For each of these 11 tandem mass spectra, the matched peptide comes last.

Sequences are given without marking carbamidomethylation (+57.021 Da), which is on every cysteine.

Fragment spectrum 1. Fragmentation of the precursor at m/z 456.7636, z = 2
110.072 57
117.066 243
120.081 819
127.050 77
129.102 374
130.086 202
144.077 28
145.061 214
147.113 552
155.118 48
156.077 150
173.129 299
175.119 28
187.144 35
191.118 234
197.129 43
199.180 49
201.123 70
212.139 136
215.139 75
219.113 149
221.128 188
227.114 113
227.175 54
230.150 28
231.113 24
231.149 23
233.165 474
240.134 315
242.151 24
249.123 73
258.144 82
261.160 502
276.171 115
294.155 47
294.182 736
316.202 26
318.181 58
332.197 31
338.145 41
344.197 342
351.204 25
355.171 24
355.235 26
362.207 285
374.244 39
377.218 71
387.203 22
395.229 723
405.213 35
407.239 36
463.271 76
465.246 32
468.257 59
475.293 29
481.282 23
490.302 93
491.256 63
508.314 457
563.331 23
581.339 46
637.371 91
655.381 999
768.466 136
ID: GSIFLTFK (high)
Precursor mass error: +1.1 ppm; Cleavages seen: 6 of 7; Protein match: La protein homolog (LOC118273541, A0A2H1VAV5); Position in protein: 172-179
Fragment matches: {"y1": 147.113, "y2": 294.182, "y3": 395.229, "y4": 508.314, "y5": 655.381, "y6": 768.466, "b2": 145.061, "b3": 258.144, "b4": 405.213, "y1-H2O": 129.102, "y1-NH3": 130.086, "y2-H2O": 276.171, "y3-H2O": 377.218, "y4-H2O": 490.302, "y5-H2O": 637.371, "b2-H2O": 127.050, "b3-H2O": 240.134, "b4-H2O": 387.203, "a2": 117.066, "a3": 230.150, "internal SI-CO": 173.129, "internal LT-CO": 187.144, "internal LT-H2O": 197.129, "internal SI": 201.123, "internal LT": 215.139, "internal TF-CO": 221.128, "internal TF-H2O": 231.113, "internal IF-CO": 233.165, "internal TF": 249.123, "internal IF": 261.160, "internal FLT-H2O": 344.197, "internal FLT": 362.207, "internal IFL": 374.244, "internal IFLT": 475.293, "imm. F": 120.081}

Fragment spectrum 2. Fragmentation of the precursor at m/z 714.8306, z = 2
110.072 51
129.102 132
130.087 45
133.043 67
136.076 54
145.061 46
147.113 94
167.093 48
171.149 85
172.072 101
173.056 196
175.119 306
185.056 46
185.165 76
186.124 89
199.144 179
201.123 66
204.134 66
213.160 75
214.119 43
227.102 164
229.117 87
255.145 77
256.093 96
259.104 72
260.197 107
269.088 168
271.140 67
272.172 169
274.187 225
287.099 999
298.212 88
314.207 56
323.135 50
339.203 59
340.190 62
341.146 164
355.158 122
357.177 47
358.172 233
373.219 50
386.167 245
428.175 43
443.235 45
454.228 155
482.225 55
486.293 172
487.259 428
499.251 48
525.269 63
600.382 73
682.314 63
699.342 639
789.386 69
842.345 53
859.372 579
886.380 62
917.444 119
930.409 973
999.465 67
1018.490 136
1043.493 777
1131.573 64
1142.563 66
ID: DGNVLACPDNTPR (high)
Precursor mass error: +0.2 ppm; Cleavages seen: 10 of 12
Fragment matches: {"y1": 175.119, "y2": 272.172, "y3": 373.219, "y4": 487.259, "y6": 699.342, "y7": 859.372, "y8": 930.409, "y9": 1043.493, "y10": 1142.563, "b2": 173.056, "b3": 287.099, "b4": 386.167, "b5": 499.251, "y2-NH3": 255.145, "y6-NH3": 682.314, "y7-NH3": 842.345, "b3-H2O": 269.088, "b5-NH3": 482.225, "a2": 145.061, "a3": 259.104, "a4": 358.172, "internal GN": 172.072, "internal VL-CO": 185.165, "internal NV-CO": 186.124, "internal VL": 213.160, "internal NV": 214.119, "internal GNV": 271.140, "internal PDNT": 428.175, "imm. C(cam)": 133.043}

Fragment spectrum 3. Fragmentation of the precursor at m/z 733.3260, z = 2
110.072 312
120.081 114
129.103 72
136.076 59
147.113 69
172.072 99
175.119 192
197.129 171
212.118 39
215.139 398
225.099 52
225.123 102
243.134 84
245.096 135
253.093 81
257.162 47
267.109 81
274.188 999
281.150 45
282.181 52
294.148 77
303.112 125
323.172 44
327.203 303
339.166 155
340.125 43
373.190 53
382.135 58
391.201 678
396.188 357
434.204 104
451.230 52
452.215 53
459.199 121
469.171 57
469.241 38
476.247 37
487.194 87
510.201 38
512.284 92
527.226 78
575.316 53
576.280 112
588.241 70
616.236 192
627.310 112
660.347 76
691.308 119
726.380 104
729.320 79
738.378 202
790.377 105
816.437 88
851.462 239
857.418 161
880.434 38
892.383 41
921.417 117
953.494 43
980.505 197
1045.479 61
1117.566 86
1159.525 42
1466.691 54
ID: ELNGMMVDGQPM(ox)K (high)
Precursor mass error: -2.5 ppm; Cleavages seen: 8 of 12
Fragment matches: {"y1": 147.113, "y2": 294.148, "y3": 391.201, "y5": 576.280, "y6": 691.308, "y7": 790.377, "y8": 921.417, "b2": 243.134, "y1-H2O": 129.103, "y3-CH4SO": 327.203, "y3-H2O": 373.190, "y5-CH4SO": 512.284, "y6-CH4SO": 627.310, "y7-CH4SO": 726.380, "y8-CH4SO": 857.418, "y10-CH4SO": 1045.479, "y11-CH4SO": 1159.525, "b2-H2O": 225.123, "b3-H2O": 339.166, "b4-H2O": 396.188, "b5-H2O": 527.226, "a2": 215.139, "internal NGM": 303.112}

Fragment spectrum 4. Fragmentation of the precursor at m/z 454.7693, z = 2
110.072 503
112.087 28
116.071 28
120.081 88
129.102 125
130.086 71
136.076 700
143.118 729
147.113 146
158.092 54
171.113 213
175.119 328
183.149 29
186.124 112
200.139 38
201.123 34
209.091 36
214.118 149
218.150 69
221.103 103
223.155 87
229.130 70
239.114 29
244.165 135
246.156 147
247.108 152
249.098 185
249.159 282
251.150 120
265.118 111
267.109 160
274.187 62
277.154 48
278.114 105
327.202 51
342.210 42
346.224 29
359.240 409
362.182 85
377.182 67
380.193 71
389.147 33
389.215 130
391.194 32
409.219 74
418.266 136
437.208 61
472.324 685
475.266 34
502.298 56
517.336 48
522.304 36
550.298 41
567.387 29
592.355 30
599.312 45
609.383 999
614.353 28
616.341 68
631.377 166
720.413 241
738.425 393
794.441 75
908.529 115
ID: GLEHLLAR (high)
Precursor mass error: +0.1 ppm; Cleavages seen: 6 of 7
Fragment matches: {"y1": 175.119, "y2": 246.156, "y3": 359.240, "y4": 472.324, "y5": 609.383, "y6": 738.425, "b2": 171.113, "b5": 550.298, "y1-NH3": 158.092, "y2-NH3": 229.130, "y3-NH3": 342.210, "y5-NH3": 592.355, "y6-H2O": 720.413, "a2": 143.118, "a5": 522.304, "p": 908.529, "internal HL-CO": 223.155, "internal EH-CO": 239.114, "internal EH-H2O": 249.098, "internal HL": 251.150, "internal EH": 267.109, "internal LEH-H2O": 362.182, "internal LEH": 380.193, "imm. H": 110.072, "imm. R-NH3": 112.087}

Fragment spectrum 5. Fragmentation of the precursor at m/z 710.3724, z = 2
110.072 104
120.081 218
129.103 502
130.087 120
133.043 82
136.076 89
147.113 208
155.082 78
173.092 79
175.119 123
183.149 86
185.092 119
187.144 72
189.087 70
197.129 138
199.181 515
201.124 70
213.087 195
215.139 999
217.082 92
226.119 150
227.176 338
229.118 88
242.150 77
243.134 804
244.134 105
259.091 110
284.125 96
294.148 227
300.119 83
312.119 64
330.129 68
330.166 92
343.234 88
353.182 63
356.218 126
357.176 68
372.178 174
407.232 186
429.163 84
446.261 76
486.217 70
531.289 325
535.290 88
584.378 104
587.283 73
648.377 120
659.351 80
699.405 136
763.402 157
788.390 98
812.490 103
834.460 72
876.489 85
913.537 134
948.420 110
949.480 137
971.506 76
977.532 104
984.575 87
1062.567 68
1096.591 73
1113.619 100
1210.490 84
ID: LEEATLDLQLM(ox)K (high)
Precursor mass error: -1.7 ppm; Cleavages seen: 10 of 11
Fragment matches: {"y1": 147.113, "y2": 294.148, "y3": 407.232, "y4": 535.290, "y5": 648.377, "y6": 763.402, "y7": 876.489, "y8": 977.532, "b2": 243.134, "b3": 372.178, "y1-H2O": 129.103, "y1-NH3": 130.087, "y3-CH4SO": 343.234, "y5-CH4SO": 584.378, "y6-CH4SO": 699.405, "y7-CH4SO": 812.490, "y8-CH4SO": 913.537, "y9-CH4SO": 984.575, "y10-CH4SO": 1113.619, "a2": 215.139, "internal EEA-H2O": 312.119, "internal EEA": 330.129, "internal TLD": 330.166, "internal DLQ": 357.176}

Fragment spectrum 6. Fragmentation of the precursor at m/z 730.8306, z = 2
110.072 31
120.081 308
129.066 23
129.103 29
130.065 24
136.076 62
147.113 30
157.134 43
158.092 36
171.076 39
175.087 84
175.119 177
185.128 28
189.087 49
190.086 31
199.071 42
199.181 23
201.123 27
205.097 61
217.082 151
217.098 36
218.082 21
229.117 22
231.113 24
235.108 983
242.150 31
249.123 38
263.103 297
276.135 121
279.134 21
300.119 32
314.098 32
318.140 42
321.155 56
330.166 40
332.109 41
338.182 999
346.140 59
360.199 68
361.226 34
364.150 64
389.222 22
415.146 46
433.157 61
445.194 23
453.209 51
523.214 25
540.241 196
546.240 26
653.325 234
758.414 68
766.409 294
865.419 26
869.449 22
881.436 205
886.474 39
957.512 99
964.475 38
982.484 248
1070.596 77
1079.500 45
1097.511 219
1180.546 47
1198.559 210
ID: DFTDTDLLSDYR (high)
Precursor mass error: -0.0 ppm; Cleavages seen: 10 of 11
Fragment matches: {"y1": 175.119, "y2": 338.182, "y3": 453.209, "y4": 540.241, "y5": 653.325, "y6": 766.409, "y7": 881.436, "y8": 982.484, "y9": 1097.511, "y10": 1198.559, "b2": 263.103, "b3": 364.150, "y1-NH3": 158.092, "y2-NH3": 321.155, "y4-NH3": 523.214, "y8-H2O": 964.475, "y9-H2O": 1079.500, "y10-H2O": 1180.546, "b3-H2O": 346.140, "a2": 235.108, "internal TD-CO": 189.087, "internal TD-H2O": 199.071, "internal LS": 201.123, "internal TD": 217.082, "internal DL": 229.117, "internal FT-H2O": 231.113, "internal FT": 249.123, "internal DTD-H2O": 314.098, "internal TDL": 330.166, "internal DTD": 332.109, "internal TDTD": 433.157, "internal DTDL": 445.194, "imm. F": 120.081, "imm. Y": 136.076}

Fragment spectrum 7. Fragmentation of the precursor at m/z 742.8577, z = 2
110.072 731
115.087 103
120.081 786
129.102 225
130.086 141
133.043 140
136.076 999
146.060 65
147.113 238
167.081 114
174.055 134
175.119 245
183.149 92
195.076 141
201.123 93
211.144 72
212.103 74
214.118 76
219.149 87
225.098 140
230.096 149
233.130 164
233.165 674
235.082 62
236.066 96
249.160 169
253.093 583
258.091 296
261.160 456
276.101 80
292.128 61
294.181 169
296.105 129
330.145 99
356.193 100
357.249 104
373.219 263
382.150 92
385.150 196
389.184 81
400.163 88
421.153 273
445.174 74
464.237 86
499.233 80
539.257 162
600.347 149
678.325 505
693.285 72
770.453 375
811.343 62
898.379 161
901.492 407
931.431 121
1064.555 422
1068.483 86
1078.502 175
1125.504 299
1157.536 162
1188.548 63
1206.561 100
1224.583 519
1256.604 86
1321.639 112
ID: YPCYMGINIPTR (high)
Precursor mass error: +3.8 ppm; Cleavages seen: 8 of 11
Fragment matches: {"y1": 175.119, "y3": 373.219, "y5": 600.347, "y7": 770.453, "y8": 901.492, "y9": 1064.555, "y10": 1224.583, "y11": 1321.639, "b3": 421.153, "y3-NH3": 356.193, "a2": 233.130, "imm. C(cam)": 133.043, "imm. Y": 136.076}

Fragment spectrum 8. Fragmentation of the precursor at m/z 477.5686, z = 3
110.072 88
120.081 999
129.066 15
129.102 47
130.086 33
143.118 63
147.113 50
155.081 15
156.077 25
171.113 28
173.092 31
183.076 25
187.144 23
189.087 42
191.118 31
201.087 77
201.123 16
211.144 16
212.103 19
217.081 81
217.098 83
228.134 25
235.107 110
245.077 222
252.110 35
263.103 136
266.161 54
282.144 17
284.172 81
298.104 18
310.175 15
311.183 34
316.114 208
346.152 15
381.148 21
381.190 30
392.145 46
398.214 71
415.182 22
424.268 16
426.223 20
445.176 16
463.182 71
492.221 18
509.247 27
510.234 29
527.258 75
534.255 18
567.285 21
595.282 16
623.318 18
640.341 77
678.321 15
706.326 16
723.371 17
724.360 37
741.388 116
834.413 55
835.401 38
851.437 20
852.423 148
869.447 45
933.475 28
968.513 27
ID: FDEAVQTLENHK (high)
Precursor mass error: +0.1 ppm; Cleavages seen: 10 of 11
Fragment matches: {"y1": 147.113, "y2": 284.172, "y3": 398.214, "y4": 527.258, "y5": 640.341, "y6": 741.388, "y7": 869.447, "y8": 968.513, "b2": 263.103, "b3": 392.145, "b4": 463.182, "y1-H2O": 129.102, "y1-NH3": 130.086, "y2-H2O": 266.161, "y3-NH3": 381.190, "y4-H2O": 509.247, "y4-NH3": 510.234, "y5-NH3": 623.318, "y6-H2O": 723.371, "y6-NH3": 724.360, "y7-H2O": 851.437, "y7-NH3": 852.423, "y7-H2O(2+)": 426.223, "b4-H2O": 445.176, "a2": 235.107, "internal AV-CO": 143.118, "internal AV": 171.113, "internal EA-CO": 173.092, "internal EA-H2O": 183.076, "internal EA": 201.087, "internal DE-CO": 217.081, "internal VQ": 228.134, "internal DE": 245.077, "internal NH": 252.110, "internal DEA-H2O": 298.104, "internal DEA": 316.114, "internal DEAV": 415.182, "imm. H": 110.072, "imm. F": 120.081}

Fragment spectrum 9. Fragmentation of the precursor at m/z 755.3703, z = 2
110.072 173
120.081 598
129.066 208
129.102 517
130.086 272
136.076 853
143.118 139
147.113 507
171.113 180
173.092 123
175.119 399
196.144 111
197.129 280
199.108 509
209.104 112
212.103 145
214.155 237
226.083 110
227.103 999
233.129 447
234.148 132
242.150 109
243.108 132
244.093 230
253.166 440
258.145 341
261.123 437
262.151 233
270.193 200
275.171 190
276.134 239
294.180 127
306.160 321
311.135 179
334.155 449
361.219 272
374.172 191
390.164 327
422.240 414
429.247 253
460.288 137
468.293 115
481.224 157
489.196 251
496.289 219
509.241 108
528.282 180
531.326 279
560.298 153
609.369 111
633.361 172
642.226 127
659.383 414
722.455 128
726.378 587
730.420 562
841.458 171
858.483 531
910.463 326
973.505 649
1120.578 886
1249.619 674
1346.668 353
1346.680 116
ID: YPEFDQAQAVVSR (high)
Precursor mass error: +0.1 ppm; Cleavages seen: 12 of 12
Fragment matches: {"y1": 175.119, "y2": 262.151, "y3": 361.219, "y4": 460.288, "y5": 531.326, "y6": 659.383, "y7": 730.420, "y8": 858.483, "y9": 973.505, "y10": 1120.578, "y11": 1249.619, "y12": 1346.668, "b2": 261.123, "b3": 390.164, "y8-NH3": 841.458, "a2": 233.129, "internal AV-CO": 143.118, "internal AV": 171.113, "internal PE-CO": 199.108, "internal PE": 227.103, "internal DQ": 244.093, "internal PEF": 374.172, "internal PEFD": 489.196, "imm. F": 120.081, "imm. Y": 136.076}

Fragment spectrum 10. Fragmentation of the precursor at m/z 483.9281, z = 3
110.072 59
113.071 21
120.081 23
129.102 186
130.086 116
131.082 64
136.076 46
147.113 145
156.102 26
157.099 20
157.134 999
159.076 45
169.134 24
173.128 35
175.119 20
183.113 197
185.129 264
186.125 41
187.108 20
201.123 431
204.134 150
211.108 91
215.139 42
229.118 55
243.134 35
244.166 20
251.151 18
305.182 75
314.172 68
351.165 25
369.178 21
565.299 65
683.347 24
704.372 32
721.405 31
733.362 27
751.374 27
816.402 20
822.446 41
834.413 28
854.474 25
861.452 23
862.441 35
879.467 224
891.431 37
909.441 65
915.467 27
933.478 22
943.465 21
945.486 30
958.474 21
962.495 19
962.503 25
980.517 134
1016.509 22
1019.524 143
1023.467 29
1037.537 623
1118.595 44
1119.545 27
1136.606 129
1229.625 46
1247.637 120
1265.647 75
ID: AIEVGTGTRPYTGK (high)
Precursor mass error: +0.1 ppm; Cleavages seen: 11 of 13
Fragment matches: {"y1": 147.113, "y2": 204.134, "y3": 305.182, "y5": 565.299, "y6": 721.405, "y7": 822.446, "y8": 879.467, "y9": 980.517, "y10": 1037.537, "y11": 1136.606, "y12": 1265.647, "b2": 185.129, "b3": 314.172, "y1-H2O": 129.102, "y1-NH3": 130.086, "y2-H2O": 186.125, "y2-NH3": 187.108, "y6-NH3": 704.372, "y8-H2O": 861.452, "y8-NH3": 862.441, "y9-H2O": 962.503, "y10-H2O": 1019.524, "y11-H2O": 1118.595, "y12-H2O": 1247.637, "b12-NH3": 1229.625, "a2": 157.134, "internal GT-CO": 131.082, "internal VG": 157.099, "internal GT": 159.076, "internal EV-CO": 201.123, "internal EV-H2O": 211.108, "internal IE-CO": 215.139, "internal EV": 229.118, "internal IE": 243.134, "imm. Y": 136.076}

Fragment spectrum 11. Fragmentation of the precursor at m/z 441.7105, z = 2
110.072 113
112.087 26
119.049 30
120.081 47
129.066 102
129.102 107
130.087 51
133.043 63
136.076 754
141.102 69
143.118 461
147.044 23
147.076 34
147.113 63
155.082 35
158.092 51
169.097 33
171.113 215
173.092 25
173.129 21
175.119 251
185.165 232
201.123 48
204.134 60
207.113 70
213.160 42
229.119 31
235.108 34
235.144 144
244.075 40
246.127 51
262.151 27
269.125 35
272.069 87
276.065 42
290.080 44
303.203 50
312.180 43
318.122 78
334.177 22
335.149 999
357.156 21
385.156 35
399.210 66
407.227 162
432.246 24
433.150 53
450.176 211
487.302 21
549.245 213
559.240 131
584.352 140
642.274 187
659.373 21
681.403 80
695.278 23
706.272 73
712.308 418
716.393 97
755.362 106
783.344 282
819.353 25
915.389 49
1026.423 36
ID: VAYVDCR (high)
Precursor mass error: -0.1 ppm; Cleavages seen: 6 of 6
Fragment matches: {"y1": 175.119, "y2": 335.149, "y3": 450.176, "y4": 549.245, "y5": 712.308, "y6": 783.344, "b2": 171.113, "b3": 334.177, "y1-NH3": 158.092, "y2-NH3": 318.122, "y3-NH3": 433.150, "y5-NH3": 695.278, "a2": 143.118, "internal AY-CO": 207.113, "internal AY": 235.108, "internal DC": 276.065, "imm. R-NH3": 112.087, "imm. C(cam)": 133.043, "imm. Y": 136.076}

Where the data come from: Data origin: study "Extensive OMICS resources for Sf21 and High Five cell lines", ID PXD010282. Organisms in this study: Spodoptera frugiperda and Trichoplusia ni. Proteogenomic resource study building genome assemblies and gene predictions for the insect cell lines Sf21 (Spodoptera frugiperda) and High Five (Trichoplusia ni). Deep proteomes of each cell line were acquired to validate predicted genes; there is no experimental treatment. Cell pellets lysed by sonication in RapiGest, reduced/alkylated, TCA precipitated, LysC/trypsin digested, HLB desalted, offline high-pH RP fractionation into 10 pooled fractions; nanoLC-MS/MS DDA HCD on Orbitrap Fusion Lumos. Peptides were produced with trypsin as the protease. These are deconvoluted peaks, so an ion of higher charge, the precursor included, can appear at its 1+ m/z.